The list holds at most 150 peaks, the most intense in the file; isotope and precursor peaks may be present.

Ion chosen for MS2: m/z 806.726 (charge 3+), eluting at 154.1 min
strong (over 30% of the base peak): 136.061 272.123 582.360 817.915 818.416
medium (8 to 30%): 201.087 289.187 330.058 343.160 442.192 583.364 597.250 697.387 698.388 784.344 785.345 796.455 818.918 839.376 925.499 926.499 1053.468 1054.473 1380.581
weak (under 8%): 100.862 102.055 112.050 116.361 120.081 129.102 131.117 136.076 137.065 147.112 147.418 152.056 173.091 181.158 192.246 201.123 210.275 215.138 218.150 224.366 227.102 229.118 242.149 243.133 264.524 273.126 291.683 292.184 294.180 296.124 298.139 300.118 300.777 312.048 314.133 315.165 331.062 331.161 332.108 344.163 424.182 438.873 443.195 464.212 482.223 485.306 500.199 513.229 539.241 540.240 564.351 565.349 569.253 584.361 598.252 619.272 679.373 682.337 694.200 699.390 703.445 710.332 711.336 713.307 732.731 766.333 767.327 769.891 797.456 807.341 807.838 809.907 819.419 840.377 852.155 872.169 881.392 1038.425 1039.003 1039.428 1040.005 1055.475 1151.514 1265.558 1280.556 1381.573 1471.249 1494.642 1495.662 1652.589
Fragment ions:
m/z 147.11: y1+
m/z 218.15: y2+
m/z 289.19: y3+
m/z 485.31: y5+
m/z 582.36: y6+
m/z 291.68: y6++
m/z 697.39: y7+
m/z 796.46: y8+
m/z 925.50: y9+
m/z 817.92: y16++
m/z 201.09: b2+
m/z 272.12: b3+
m/z 343.16: b4+
m/z 569.25: b6+
m/z 784.34: b8+
m/z 881.39: b9+
m/z 1265.56: b13+
m/z 1380.58: b14+
m/z 129.10: y1-H2O+
m/z 201.12: y2-NH3+
m/z 679.37: y7-H2O+
m/z 766.33: b8-H2O+
m/z 173.09: a2+
m/z 315.17: a4+
m/z 215.14: int(LE-CO)
m/z 227.10: int(PE)
m/z 229.12: int(DL)
m/z 242.15: int(VAA)
m/z 243.13: int(LE)
m/z 294.18: int(PPV)
m/z 296.12: int(PES-H2O)
m/z 298.14: int(APE)
m/z 314.13: int(PES)
m/z 332.11: int(SED)
m/z 442.19: int(PESQ)
m/z 482.22: int(PPASE)
m/z 500.20: int(PASED)
m/z 539.24: int(PESQP)
m/z 597.25: int(PPASED)
m/z 102.06: Imm-E
m/z 273.13: b3+ M+1
m/z 292.18: y6++ M+1
m/z 344.16: b4+ M+1
m/z 443.20: int(PESQ) M+1
m/z 540.24: int(PESQP) M+1
m/z 583.36: y6+ M+1
m/z 598.25: int(PPASED) M+1
m/z 698.39: y7+ M+1
m/z 699.39: y7+ M+2
m/z 785.35: b8+ M+1
m/z 797.46: y8+ M+1
m/z 818.42: y16++ M+1
m/z 818.92: y16++ M+2
m/z 819.42: y16++ M+3
m/z 926.50: y9+ M+1
m/z 1381.57: b14+ M+1
Interpretation: AEAAPESQPPASEDLEVDPPVAAK
P(correct): 99%
Not ruled out: n/a
Modified residues: none
Explained intensity: 72%
Backbone bonds with an ion: 16 of 23
Organism: Homo sapiens
Observed mass: 2417.156 Da
Order not fixed by the main ion series: A1-E2, P5-E6, S7-Q8, P10-E13, P20-V21

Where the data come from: The sample was prepared from Homo sapiens. The sample: strain: K562; material: nuclei; treatment: UV crosslinking; dose: 0.4 J/cm2 UVC; extract: serial poly(A) RNA interactome capture; method: nanoLC-MS/MS Q Exactive Plus, data-dependent; fraction: strong anion exchange pH 3. Peptides were generated by digestion with trypsin. The peptide ions were fragmented by HCD.